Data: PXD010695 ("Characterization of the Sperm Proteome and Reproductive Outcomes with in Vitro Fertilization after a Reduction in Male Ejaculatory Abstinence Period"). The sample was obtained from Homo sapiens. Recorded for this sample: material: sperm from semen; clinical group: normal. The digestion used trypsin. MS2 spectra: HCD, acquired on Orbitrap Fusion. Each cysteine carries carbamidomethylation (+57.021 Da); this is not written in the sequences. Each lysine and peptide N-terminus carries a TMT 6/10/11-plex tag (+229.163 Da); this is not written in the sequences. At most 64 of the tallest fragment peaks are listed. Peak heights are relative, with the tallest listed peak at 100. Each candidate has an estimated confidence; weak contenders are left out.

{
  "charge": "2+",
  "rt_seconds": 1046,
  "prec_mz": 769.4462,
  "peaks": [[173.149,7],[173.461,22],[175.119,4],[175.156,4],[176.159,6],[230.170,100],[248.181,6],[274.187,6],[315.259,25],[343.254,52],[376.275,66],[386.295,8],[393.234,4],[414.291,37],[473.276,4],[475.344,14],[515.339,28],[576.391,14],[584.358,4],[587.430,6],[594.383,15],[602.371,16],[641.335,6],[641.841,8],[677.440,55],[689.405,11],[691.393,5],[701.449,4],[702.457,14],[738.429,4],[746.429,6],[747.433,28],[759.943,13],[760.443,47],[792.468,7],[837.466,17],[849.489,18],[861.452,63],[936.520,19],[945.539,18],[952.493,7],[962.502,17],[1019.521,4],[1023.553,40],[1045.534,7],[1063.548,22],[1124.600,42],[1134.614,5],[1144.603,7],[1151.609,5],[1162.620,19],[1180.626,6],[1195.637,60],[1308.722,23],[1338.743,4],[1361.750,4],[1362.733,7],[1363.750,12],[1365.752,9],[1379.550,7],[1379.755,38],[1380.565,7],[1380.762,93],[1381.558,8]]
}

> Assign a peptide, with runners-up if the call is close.
LATSSGDTTVK, probability 0.99

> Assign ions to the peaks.
376.275 -> y1+ | 475.344 -> y2+ | 576.391 -> y3+ | 677.440 -> y4+ | 792.468 -> y5+ | 849.489 -> y6+ | 936.520 -> y7+ | 1023.553 -> y8+ | 1124.600 -> y9+ | 1195.637 -> y10+ | 343.254 -> b1+ | 414.291 -> b2+ | 515.339 -> b3+ | 602.371 -> b4+ | 689.405 -> b5+ | 746.429 -> b6+ | 861.452 -> b7+ | 962.502 -> b8+ | 1063.548 -> b9+ | 1162.620 -> b10+ | 584.358 -> b4-H2O+ | 1045.534 -> b9-H2O+ | 1144.603 -> b10-H2O+ | 315.259 -> a1+ | 386.295 -> a2+ | 1134.614 -> a10+ | 760.443 -> prec-H2O++ | 230.170 -> whole tag

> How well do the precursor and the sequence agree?
Calc. m/z 769.4455, error +0.9 ppm.

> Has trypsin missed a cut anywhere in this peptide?
No, none.

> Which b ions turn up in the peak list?
b1, b2, b3, b4, b5, b6, b7, b8, b9 and b10.

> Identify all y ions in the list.
y1, y2, y3, y4, y5, y6, y7, y8, y9 and y10.